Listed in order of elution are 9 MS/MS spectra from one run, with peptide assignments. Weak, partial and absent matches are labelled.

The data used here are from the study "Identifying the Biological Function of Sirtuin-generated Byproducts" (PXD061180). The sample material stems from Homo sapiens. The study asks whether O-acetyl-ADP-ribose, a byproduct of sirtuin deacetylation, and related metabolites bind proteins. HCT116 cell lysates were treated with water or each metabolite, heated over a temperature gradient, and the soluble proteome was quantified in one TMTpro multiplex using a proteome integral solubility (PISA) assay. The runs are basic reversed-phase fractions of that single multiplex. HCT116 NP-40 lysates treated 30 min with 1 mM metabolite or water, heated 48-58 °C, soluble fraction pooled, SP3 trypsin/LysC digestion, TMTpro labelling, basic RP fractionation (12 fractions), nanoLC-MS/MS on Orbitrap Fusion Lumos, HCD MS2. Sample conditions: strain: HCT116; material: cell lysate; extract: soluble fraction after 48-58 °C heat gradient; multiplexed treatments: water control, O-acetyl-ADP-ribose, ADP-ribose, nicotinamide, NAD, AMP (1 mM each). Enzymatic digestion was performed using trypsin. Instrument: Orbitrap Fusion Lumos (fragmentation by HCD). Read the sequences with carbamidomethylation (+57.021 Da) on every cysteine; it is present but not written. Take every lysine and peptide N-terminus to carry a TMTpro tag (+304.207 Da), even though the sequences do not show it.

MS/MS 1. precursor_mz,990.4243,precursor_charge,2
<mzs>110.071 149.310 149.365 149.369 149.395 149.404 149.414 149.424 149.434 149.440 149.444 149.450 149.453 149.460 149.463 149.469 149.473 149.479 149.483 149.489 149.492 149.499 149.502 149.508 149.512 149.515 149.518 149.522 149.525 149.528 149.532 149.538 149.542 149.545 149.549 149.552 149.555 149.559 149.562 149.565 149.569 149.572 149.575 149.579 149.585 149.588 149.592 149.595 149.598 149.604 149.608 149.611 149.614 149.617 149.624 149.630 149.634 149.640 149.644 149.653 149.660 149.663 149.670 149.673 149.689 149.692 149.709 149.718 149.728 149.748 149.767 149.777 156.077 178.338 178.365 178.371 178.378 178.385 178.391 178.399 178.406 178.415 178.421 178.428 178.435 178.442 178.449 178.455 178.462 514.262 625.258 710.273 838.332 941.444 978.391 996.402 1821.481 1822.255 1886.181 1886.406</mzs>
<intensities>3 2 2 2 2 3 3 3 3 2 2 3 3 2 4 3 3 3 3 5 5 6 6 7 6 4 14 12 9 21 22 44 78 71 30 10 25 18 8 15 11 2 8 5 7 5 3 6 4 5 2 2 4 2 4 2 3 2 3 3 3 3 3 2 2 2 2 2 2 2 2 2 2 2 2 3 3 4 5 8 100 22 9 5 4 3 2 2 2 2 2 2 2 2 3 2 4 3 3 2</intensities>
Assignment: unassigned

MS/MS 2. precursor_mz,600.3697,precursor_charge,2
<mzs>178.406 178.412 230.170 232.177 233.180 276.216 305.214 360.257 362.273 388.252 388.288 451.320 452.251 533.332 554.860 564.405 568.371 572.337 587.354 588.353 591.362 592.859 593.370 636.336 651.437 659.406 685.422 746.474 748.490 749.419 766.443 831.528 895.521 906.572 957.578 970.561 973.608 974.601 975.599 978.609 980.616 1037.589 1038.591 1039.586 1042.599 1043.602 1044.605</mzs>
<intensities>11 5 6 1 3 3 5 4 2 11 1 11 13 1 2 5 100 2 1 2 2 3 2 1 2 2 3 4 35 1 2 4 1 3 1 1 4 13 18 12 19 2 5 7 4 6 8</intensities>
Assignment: no reliable match

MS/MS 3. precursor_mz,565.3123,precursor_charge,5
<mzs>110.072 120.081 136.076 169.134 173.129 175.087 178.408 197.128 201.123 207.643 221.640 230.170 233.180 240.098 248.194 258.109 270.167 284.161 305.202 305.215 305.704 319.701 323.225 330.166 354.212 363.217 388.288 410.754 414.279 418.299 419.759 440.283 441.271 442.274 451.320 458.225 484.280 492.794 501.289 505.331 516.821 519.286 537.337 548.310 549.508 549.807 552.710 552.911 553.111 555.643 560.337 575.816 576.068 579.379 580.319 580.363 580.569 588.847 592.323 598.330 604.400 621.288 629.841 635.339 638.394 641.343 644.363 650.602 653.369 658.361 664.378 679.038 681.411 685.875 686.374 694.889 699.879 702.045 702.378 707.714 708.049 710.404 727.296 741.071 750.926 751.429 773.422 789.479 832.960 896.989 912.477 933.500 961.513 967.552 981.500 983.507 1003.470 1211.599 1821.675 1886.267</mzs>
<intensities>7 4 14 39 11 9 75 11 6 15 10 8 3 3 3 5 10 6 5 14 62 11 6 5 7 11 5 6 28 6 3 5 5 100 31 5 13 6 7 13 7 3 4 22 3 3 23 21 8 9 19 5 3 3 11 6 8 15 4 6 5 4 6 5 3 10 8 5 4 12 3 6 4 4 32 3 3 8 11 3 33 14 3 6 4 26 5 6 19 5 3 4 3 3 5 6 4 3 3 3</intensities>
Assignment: unassigned

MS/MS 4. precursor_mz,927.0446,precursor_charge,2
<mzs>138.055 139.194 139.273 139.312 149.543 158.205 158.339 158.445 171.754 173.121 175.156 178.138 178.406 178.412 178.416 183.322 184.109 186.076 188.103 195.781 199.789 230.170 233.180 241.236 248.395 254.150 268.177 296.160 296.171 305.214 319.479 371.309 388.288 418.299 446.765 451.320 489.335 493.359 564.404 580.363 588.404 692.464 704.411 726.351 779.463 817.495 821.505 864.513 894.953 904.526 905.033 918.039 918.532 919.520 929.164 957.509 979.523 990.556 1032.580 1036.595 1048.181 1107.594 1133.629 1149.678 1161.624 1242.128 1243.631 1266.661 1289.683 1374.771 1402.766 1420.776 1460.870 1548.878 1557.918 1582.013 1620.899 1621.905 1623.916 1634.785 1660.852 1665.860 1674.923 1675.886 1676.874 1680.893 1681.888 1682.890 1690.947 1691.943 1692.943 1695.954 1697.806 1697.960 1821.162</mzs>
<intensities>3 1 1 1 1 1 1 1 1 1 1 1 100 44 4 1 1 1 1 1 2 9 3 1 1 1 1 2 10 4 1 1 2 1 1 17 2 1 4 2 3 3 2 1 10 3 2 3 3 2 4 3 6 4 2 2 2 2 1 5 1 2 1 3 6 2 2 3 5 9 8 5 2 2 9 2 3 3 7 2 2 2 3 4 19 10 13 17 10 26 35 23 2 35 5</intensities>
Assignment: QIMQLNEQLK
Confidence: 60%
Peaks accounted for: 305.214 (cleaved tag), 451.320 (y1), 564.404 (y2), 692.464 (y3), 821.505 (y4), 918.039 (precursor-H2O 2+), 918.532 (b5), 1032.580 (b6), 1133.629 (a7), 1161.624 (b7), 1289.683 (b8), 1374.771 (a9), 1402.766 (b9)

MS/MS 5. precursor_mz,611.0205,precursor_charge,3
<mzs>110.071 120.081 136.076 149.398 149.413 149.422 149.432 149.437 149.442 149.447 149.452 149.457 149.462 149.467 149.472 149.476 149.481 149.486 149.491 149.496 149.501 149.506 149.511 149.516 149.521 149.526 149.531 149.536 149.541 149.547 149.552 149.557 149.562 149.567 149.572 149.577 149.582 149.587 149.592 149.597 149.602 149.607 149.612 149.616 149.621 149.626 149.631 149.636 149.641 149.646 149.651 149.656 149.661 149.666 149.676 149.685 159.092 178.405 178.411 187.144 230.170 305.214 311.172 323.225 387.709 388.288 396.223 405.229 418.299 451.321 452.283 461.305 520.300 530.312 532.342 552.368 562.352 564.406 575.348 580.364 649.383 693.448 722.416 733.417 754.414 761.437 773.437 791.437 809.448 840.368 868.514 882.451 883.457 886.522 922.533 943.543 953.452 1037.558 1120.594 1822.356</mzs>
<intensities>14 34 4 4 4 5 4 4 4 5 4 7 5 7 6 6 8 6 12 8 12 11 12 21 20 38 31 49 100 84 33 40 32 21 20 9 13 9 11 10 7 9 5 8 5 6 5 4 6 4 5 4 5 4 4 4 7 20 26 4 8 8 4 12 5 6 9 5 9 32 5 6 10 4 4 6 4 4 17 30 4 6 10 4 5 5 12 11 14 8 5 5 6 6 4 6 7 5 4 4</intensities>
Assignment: GVNFSLDTIEK
Confidence: 90%
Peaks accounted for: 120.081 (immonium F), 305.214 (cleaved tag), 451.321 (y1), 461.305 (b2), 562.352 (y2-H2O), 575.348 (b3), 580.364 (y2), 693.448 (y3), 722.416 (b4), 791.437 (b5-H2O), 809.448 (b5), 922.533 (b6), 1037.558 (b7), 1120.594 (b8-H2O)

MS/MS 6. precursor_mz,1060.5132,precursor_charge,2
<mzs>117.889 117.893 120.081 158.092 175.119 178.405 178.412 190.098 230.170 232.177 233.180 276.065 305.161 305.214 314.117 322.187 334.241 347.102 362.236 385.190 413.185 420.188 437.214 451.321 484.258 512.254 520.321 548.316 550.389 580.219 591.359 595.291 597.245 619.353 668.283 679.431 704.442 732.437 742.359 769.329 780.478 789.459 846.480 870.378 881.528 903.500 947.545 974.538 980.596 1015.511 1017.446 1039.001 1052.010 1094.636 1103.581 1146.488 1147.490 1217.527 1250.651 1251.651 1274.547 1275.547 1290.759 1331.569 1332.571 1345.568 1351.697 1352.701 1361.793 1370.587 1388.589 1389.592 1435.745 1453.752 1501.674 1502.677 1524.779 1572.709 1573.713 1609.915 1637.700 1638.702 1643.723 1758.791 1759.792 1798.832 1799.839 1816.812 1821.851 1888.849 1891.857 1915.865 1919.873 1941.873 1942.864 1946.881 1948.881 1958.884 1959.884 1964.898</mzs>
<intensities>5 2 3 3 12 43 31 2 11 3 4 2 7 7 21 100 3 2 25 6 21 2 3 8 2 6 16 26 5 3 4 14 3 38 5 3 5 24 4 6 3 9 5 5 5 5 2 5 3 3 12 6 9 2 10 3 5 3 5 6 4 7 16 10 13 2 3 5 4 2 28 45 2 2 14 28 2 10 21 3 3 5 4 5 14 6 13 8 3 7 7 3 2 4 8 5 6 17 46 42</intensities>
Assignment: unassigned

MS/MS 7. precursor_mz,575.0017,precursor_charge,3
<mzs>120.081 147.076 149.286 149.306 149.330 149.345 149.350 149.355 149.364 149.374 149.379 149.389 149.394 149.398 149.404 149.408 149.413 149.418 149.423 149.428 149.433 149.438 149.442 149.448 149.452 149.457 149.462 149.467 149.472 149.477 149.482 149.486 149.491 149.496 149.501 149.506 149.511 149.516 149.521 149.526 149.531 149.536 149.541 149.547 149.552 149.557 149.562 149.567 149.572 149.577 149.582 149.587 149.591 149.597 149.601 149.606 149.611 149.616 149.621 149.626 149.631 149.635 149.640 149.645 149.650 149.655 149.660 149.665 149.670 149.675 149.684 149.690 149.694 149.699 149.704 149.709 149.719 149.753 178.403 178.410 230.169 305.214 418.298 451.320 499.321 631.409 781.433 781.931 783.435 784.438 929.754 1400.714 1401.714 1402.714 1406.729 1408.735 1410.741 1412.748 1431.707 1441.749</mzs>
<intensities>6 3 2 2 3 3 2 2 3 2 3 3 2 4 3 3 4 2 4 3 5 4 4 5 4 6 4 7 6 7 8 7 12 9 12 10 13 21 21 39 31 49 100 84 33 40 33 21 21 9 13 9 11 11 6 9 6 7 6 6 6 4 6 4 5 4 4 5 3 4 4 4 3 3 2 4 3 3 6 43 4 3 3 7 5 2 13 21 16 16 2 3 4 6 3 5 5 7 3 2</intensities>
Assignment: unidentified

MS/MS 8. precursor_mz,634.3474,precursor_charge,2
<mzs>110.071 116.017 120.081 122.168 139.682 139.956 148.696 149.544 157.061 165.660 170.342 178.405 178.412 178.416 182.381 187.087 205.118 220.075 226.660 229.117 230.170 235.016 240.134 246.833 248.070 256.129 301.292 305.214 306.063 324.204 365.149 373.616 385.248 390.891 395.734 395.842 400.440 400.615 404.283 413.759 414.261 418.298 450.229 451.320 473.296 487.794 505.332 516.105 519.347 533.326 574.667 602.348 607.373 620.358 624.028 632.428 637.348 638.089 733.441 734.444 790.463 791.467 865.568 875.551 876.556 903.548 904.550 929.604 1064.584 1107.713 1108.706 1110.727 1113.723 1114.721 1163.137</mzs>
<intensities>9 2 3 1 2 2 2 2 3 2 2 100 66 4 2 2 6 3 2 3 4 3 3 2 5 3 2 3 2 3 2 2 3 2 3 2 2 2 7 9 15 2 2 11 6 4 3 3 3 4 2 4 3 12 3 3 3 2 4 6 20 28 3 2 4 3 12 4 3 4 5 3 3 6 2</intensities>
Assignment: unidentified

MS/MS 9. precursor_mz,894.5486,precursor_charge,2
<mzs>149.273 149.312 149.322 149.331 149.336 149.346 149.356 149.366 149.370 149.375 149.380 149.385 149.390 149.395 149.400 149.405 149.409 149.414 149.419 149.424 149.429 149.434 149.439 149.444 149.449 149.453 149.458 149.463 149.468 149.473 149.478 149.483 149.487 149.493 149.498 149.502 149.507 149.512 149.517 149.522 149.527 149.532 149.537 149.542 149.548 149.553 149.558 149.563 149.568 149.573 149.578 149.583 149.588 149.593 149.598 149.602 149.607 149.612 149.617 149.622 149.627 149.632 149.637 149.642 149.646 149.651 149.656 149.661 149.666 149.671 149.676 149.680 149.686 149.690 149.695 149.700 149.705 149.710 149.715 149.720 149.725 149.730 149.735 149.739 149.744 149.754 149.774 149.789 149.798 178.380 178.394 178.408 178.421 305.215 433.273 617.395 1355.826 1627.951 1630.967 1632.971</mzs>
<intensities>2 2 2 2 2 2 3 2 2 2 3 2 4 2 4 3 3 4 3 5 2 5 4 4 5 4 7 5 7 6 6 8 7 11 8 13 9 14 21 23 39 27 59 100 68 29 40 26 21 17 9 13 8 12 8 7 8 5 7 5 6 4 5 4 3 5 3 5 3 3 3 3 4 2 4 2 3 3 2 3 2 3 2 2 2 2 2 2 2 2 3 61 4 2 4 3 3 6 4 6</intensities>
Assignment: none found